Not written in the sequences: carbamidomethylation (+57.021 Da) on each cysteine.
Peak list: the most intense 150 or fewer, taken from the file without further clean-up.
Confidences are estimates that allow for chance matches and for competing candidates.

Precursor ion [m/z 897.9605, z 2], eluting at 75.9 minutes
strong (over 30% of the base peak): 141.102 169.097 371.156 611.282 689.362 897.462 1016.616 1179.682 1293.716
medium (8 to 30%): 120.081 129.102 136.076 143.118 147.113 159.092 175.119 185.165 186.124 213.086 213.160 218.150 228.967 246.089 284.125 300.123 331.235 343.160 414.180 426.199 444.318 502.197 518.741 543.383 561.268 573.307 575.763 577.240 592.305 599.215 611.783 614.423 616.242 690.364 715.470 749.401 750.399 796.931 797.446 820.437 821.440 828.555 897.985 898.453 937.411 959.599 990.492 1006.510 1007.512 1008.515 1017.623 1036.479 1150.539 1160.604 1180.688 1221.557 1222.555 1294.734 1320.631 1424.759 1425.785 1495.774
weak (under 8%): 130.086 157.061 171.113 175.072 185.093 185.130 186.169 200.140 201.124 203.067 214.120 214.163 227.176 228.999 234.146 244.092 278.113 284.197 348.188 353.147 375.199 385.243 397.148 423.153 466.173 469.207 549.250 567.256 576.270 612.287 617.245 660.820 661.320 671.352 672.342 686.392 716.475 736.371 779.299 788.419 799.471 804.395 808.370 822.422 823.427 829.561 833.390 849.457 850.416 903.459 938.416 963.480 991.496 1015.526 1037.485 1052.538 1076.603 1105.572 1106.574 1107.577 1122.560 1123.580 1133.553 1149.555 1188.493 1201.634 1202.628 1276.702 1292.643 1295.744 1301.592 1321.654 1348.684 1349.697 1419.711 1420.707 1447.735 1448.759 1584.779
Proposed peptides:
1. SDPAMNYGMLTAVLLAK 0.99
Molecular formula: C79H131N19O24S2
Monoisotopic mass: 1793.9056 Da
Mass error: +0.5 ppm
Explained intensity: 32%
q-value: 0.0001
Neutral mass: 1793.906 Da
Order not fixed by the main ion series: S1-D2
Ion assignments:
ion	m/z
y10	1016.616
b4	371.156
y12	1293.716
y11	1179.682
PAMN internal	414.180
y13	1424.759
y10 isotope	1017.623
y4	444.318
y2	218.150
y1	147.113
b3	300.123
y7	715.470
y1-H2O	129.102
y8	828.555
b5	502.197
imm(Y)	136.076
y3	331.235
y15++	796.931
DPA internal	284.125
PAMNY internal	577.240
a4	343.160
y11 isotope	1180.688
y9	959.599
y5	543.383
b6	616.242
y6	614.423
b6-NH3	599.215
y1-NH3	130.086
y15-NH3++	788.419
a2	175.072
b2	203.067
LTAV internal	385.243
y7 isotope	716.475
b6 isotope	617.245
y2-H2O	200.140
y2-NH3	201.124
b4-H2O	353.147
AVL internal	284.197
y8 isotope	829.561
b7	779.299
MNYG internal	466.173
y12-NH3	1276.702

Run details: Recorded for this sample: organism: Metallosphaera javensis; material: whole cells; treatment: none (host monoculture). Protease for the digest: trypsin. How were the spectra acquired? On Orbitrap Exploris 480, using HCD.